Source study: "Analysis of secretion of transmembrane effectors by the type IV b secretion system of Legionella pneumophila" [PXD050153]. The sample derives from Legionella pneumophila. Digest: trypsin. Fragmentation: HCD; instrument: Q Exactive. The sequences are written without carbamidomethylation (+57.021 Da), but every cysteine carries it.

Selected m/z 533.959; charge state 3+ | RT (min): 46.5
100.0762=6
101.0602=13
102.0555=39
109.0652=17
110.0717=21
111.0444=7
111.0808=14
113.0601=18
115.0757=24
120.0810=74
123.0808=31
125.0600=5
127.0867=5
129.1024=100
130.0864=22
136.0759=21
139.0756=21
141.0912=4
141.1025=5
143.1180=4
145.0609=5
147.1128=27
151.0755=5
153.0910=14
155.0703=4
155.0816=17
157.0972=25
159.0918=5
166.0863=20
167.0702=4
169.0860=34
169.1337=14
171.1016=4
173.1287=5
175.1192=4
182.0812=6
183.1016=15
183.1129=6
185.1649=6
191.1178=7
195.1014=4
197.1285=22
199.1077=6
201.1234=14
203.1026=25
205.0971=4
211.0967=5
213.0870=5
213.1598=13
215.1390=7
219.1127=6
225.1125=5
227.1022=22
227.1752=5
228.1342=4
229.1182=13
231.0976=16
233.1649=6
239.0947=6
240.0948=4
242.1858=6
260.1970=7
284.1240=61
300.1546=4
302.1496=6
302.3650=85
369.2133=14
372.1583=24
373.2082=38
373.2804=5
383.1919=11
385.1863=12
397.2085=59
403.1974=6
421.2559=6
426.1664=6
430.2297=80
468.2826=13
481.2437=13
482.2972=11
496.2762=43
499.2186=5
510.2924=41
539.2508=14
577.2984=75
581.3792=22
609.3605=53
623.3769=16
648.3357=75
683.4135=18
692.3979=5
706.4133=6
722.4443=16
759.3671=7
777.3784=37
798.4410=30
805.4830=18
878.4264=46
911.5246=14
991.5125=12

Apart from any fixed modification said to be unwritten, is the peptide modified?
No, nothing to report.

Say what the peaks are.
y1	147.1128
y3	373.2082
y4	430.2297
y5	577.2984
y6	648.3357
y7	777.3784
y8	878.4264
y9	991.5125
b2	197.1285
b4	383.1919
b5	496.2762
b6	609.3605
b7	722.4443
y1-H2O	129.1024
y1-NH3	130.0864
y7-H2O	759.3671
b8-H2O	805.4830
a2	169.1337
a5	468.2826
internal-PAD	284.1240
internal-ADL	300.1546
internal-FGP	302.1496
internal-PADL	397.2085
internal-PADLI	510.2924
internal-PADLIL	623.3769
Imm-E	102.0555
Imm-F	120.0810

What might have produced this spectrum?
VPADLILTEAFGPEK
Confidence in the match: 99%
Lower-ranked matches: none in contention

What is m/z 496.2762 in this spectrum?
Identity of m/z 496.2762: b5 - the first 5 residues (VPADL), charge 1+.

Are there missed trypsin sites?
No, none.